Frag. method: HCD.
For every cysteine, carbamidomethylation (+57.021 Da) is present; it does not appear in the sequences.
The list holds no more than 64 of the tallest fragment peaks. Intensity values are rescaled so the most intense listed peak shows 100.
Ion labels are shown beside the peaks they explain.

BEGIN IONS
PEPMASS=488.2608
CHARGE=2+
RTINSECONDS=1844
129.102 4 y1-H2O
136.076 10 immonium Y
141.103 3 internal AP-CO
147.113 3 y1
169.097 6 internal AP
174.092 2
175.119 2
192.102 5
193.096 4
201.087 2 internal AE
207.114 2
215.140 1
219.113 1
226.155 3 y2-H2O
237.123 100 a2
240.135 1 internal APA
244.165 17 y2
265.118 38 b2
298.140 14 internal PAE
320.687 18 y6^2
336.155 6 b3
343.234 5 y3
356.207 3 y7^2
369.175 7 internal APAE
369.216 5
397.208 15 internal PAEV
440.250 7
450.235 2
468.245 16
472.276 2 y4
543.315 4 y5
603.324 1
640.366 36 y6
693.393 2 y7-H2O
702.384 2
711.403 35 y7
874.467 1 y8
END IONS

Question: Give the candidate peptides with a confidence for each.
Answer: TYAPAEVPK
Assignment confidence: firm
Other candidates: none

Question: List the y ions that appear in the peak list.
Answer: y1, y2, y3, y4, y5, y6, y7 and y8.